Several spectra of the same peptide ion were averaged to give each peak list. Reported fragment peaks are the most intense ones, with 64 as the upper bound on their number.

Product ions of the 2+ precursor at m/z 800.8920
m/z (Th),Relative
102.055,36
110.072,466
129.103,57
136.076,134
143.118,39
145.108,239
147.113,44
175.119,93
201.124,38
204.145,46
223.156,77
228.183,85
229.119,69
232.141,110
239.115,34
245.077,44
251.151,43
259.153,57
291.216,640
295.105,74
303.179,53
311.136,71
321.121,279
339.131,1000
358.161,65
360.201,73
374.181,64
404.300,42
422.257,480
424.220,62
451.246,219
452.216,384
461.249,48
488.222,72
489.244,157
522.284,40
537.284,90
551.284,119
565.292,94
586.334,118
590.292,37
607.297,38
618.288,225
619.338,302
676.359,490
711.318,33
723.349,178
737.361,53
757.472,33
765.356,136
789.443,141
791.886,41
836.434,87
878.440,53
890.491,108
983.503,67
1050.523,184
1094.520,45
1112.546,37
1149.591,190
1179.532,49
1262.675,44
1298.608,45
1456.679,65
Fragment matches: y1 +K[+144.1021] (291.216); y2 +M (422.257); y3 +D (537.284); y5 +GE (723.349); y6 +L (836.434); y7 +F (983.503); y8 +E (1112.546); y10 +GE (1298.608); b1 +[+144.1021]-S (232.141); b2 +A (303.179); b3 +G (360.201); b4 +E (489.244); b5 +E (618.288); b6 +F (765.356); b7 +L (878.440); b10 +GED (1179.532); a1 (204.145); a4 (461.249); a5 (590.292); a6 (737.361); precursor-H2O++ (791.886); E immonium (102.055); tag ion (145.108)
Putative peptide: [+144.1021]-SAGEEFLGEDMK[+144.1021] [0.99]
Mods: an iTRAQ 4-plex tag on the N-terminus and an iTRAQ 4-plex tag on K12 | Matched intensity: 35% | Bonds covered: 10 of 11 | Order not fixed by the main ion series: G8-E9

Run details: The sample was prepared from Plasmodium falciparum. Fragmentation method: HCD.